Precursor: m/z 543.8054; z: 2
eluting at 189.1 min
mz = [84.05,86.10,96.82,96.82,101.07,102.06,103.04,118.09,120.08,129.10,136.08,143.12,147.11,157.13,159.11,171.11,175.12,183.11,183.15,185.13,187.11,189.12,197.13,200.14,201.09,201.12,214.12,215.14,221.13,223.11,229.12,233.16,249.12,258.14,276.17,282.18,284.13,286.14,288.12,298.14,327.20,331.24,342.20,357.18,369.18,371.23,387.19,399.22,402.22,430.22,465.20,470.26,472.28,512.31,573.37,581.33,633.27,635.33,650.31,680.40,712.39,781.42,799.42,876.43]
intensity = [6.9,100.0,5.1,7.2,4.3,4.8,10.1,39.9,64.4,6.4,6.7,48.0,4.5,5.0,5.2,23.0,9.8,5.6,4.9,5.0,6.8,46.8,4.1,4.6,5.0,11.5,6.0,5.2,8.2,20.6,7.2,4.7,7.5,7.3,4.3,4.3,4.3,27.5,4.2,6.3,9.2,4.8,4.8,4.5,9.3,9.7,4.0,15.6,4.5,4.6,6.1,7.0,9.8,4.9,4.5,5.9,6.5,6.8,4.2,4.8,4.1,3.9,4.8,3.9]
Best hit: GIDILAESVAV
Confidence in the match: secure
Theoretical neutral mass: 1085.5968 Da
Precursor error: -0.5 ppm
Cleavages seen: 8 of 10
Assignments: imm. E-H2O (84.05), imm. L/I (86.10), imm. E (102.06), y1 (118.09), a2 (143.12), int. LA-CO (157.13), int. SV-CO (159.11), b2 (171.11), int. LA (185.13), int. SV (187.11), y2 (189.12), int. AE (201.09), int. ID-CO (201.12), int. ID (229.12), a3 (258.14), b3 (286.14), int. AES (288.12), int. IDI (342.20), a4 (371.23), int. AESV (387.19), b4 (399.22), b5 (512.31), b7 (712.39), b8-H2O (781.42), b8 (799.42)

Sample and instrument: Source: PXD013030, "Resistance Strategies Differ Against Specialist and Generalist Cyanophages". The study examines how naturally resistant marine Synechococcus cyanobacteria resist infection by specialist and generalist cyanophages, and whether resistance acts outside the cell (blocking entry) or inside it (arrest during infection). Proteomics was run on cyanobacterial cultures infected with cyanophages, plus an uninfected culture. Recorded for this sample: organism: Synechococcus; treatment: cyanophage infection. Cleavage enzyme: trypsin. Data were collected with HCD fragmentation on Q Exactive.